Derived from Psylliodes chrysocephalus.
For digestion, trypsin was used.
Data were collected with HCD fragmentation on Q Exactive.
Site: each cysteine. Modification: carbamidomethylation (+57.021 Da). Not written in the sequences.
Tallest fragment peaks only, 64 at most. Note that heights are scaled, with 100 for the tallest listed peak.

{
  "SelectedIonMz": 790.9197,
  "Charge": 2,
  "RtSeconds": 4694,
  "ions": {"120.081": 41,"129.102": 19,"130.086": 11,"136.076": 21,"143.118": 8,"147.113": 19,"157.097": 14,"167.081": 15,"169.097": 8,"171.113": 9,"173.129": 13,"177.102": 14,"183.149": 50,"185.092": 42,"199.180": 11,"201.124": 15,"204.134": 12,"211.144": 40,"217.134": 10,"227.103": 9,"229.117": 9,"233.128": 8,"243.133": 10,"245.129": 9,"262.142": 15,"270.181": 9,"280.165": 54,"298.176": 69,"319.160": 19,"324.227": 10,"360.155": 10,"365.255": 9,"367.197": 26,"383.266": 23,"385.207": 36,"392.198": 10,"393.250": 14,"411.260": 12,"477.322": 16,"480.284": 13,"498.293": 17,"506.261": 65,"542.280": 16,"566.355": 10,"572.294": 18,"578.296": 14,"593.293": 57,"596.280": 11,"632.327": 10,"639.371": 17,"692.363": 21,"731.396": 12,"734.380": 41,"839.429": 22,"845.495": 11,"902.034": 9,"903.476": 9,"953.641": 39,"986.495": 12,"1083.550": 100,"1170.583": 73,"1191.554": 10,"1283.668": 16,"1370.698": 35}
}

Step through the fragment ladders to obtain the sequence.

The precursor m/z of 790.9197 at charge 2+ translates to a neutral mass of 1579.825 Da.

From a start of water plus a proton (19.018), the y ions read from the C-terminal end:
y1 147.113: +128.095 = K
y2 262.142: +115.029 = D
y4 506.261: +244.119 = possibly F + P, or L/I + M (order not shown)
y5 593.293: +87.032 = S
y6 692.363: +99.070 = V
y7 839.429: +147.066 = F
y8 986.495: +147.066 = F
y9 1083.550: +97.055 = P
y10 1170.583: +87.033 = S
y11 1283.668: +113.085 = L/I
y12 1370.698: +87.030 = S
Mass difference, last y ion to MH+: 210.13 = possibly L/I + P (order not shown)

b fragments, read from the N-terminus, starting with one proton (1.007):
b2 211.144: +210.137 = possibly L/I + P (order not shown)
b3 298.176: +87.032 = S
b4 411.260: +113.084 = L/I
b5 498.293: +87.033 = S

What the steps support is [gap 210.137]SLSPFFVS[gap 244.119]DK; they leave the rest open. L = Leu or Ile.

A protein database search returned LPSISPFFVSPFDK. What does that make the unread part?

LP weighs 210.137, for the gap of 210.137.
PF weighs 244.121, for the gap of 244.119.
Whole peptide: calculated 1579.829 Da, measured 1579.825.

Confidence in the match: 99%
Marked peaks:
y_1	147.113
y_2	262.142
y_4	506.261
y_5	593.293
y_6	692.363
y_7	839.429
y_8	986.495
y_9	1083.550
y_9^2	542.280
y_10	1170.583
y_11	1283.668
y_12	1370.698
y_13^2	734.380
b_2	211.144
b_3	298.176
b_4	411.260
b_5	498.293
y_1-H2O	129.102
y_1-NH3	130.086
b_3-H2O	280.165
b_4-H2O	393.250
b_5-H2O	480.284
a_2	183.149
a_3	270.181
a_4	383.266
int PS-CO	157.097
int PS-H2O	167.081
int SI-CO	173.129
int PS	185.092
int SI	201.124
int PF-CO	217.134
int PF	245.129
int PFD	360.155
int PSIS	385.207
int PFF	392.198
int PFFVS	578.296
immonium F	120.081